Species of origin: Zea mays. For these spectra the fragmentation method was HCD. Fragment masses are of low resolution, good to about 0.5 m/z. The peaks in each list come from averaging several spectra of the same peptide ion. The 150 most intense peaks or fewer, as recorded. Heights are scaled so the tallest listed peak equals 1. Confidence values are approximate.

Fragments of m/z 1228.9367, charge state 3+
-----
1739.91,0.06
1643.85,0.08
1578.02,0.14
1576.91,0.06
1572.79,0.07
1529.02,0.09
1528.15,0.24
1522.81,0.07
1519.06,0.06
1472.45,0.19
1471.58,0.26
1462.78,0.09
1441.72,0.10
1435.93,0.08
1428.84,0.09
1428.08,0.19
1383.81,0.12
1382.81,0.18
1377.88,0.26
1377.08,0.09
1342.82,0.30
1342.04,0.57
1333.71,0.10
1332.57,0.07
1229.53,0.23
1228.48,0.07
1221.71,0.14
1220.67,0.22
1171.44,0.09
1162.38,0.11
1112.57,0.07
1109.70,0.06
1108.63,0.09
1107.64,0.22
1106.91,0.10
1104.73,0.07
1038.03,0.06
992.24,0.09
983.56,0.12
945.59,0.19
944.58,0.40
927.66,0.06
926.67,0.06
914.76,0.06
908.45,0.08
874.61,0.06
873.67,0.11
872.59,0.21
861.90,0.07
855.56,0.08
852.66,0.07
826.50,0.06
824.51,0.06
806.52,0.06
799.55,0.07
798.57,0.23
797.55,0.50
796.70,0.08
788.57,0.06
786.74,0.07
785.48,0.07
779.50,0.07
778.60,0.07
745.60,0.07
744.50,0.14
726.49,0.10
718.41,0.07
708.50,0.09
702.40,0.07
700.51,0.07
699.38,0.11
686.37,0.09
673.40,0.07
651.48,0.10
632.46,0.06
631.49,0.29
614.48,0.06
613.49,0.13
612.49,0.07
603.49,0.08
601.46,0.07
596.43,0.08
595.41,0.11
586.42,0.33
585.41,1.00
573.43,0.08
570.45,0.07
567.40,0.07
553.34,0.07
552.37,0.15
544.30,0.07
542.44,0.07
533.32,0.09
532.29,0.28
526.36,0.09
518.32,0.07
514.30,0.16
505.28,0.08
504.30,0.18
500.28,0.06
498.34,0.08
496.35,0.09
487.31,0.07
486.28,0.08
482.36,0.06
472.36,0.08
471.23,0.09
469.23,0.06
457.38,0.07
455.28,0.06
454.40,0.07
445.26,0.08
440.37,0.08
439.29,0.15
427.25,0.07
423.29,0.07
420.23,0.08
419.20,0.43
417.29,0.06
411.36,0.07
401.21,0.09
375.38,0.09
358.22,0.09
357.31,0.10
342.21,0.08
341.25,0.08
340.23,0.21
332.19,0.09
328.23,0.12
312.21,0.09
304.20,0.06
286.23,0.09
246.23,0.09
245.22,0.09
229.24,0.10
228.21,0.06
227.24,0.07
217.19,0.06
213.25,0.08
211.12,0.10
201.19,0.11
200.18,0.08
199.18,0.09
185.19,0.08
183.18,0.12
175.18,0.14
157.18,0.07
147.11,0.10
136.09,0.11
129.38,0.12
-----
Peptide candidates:
1. SSEDIVLSTAPEDEPTHWQQTILYFPDPIEVK	near certain, 99%
Modifications: none; Monoisotopic mass: 3683.7883 Da; Share of listed intensity explained: 44%; Bond coverage: 18 of 31; Residues the ladder does not order: T9-A10, P11-D13, P15-T21, P26-D27, P28-I29, V31-K32
Fragment ions:
mz,ion
136.09,Imm-Y
147.11,y1 or a2
157.18,b2-18
175.18,b2
229.24,y2-17
246.23,y2
286.23,b3-18
304.20,b3
357.31,y3-18
375.38,y3
401.21,b4-18
419.20,b4
420.23,b4 M+1
504.30,a5
514.30,b5-18
532.29,b5
533.32,b5 M+1
567.40,y5-18
585.41,y5
586.42,y5 M+1
631.49,b6
632.46,b6 M+1
726.49,b7-18
744.50,b7
745.60,b7 M+1
797.55,y7
798.57,y7 M+1
944.58,y8
945.59,y8 M+1
1106.91,y18^2
1107.64,y9
1108.63,y9 M+1
1171.44,y19^2
1220.67,y10
1221.71,y10 M+1
1333.71,y11
1342.04,y22^2
1428.08,y24^2
1471.58,y25^2
1528.15,y26^2